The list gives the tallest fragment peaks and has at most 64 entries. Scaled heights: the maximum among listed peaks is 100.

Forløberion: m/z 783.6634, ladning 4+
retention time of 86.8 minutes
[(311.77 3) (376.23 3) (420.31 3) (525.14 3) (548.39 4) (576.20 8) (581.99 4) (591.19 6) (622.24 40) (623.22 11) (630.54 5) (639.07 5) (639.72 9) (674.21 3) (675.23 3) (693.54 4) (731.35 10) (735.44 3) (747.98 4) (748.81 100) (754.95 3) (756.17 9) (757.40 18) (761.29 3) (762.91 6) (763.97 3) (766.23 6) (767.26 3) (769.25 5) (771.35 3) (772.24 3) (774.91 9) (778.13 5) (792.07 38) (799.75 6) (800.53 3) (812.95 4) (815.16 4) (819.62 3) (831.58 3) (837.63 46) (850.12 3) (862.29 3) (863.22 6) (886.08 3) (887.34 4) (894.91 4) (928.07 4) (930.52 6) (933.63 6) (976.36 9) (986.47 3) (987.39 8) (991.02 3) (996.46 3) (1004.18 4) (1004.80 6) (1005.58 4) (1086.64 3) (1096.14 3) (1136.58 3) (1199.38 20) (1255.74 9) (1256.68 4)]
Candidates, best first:
#1 (tmt)-K(tmt)YVDLTVSFAPDADGDEDLPGPPVR - strong, 90%
Formula: C135[13C]8H221N31[15N]2O45 | Theoretical neutral mass: 3130.6228 Da | Mass error: +0.5 ppm | Bond coverage: 6 of 24 | From protein: Ubiquitin-like modifier-activating enzyme 6 (Uba6, Q8C7R4) | Residues: 1020-1044 | Neutral mass: 3130.624 Da
Fragment matches:
| m/z | ion |
|---|---|
| 576.20 | y11++ |
| 622.24 | y6 |
| 623.22 | y6 13C |
| 639.72 | b7++ |
| 735.44 | y7 |
| 792.07 | b10++ |
| 928.07 | y18++ |
| 933.63 | b13++ |
| 991.02 | b14++ |
| 1199.38 | b18++ |
| 1255.74 | b19++ |

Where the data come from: The sample material stems from Mus musculus. The proteins were cleaved with trypsin. These are CID spectra. Fragments were measured at unit resolution, so match them within 0.5 m/z.